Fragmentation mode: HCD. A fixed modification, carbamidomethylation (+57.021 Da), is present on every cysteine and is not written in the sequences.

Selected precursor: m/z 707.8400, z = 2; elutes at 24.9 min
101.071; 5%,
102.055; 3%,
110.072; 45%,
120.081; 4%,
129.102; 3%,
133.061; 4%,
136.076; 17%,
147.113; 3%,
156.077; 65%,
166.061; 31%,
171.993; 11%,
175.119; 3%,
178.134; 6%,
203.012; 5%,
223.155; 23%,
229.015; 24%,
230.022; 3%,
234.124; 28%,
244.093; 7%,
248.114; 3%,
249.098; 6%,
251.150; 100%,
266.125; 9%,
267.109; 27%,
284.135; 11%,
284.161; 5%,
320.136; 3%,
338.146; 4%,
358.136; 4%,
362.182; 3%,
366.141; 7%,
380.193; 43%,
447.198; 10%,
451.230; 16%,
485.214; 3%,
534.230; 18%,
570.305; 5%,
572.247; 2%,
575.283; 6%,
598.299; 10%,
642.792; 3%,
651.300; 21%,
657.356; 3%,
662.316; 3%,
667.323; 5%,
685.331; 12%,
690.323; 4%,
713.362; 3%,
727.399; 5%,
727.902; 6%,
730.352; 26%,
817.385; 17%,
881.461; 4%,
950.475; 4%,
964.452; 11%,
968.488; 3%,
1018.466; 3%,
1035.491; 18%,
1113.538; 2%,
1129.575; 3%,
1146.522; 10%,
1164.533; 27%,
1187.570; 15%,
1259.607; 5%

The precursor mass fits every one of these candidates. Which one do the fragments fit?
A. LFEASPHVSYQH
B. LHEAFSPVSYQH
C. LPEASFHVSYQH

The answer is B. A count of matched b and y ions gives 8 for A, 18 for B and 8 for C.

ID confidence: 0.99
Annotation:
- y1, 156.077
- y2, 284.135
- y3, 447.198
- y4, 534.230
- y6, 730.352
- y7, 817.385
- y8, 964.452
- y9, 1035.491
- y10, 1164.533
- y11^2+, 651.300
- b2, 251.150
- b3, 380.193
- b4, 451.230
- b5, 598.299
- b6, 685.331
- b8, 881.461
- b9, 968.488
- b11, 1259.607
- y2-H2O, 266.125
- y2-NH3, 267.109
- y9-NH3, 1018.466
- y10-H2O, 1146.522
- y11-NH3^2+, 642.792
- b3-H2O, 362.182
- b6-H2O, 667.323
- b9-H2O, 950.475
- b10-H2O, 1113.538
- a2, 223.155
- a5, 570.305
- SPV internal, 284.161
- HEA-H2O internal, 320.136
- HEA internal, 338.146
- HEAF internal, 485.214
- PVSYQ internal, 575.283
- immonium Q, 101.071
- immonium E, 102.055
- immonium H, 110.072
- immonium F, 120.081
- immonium Y, 136.076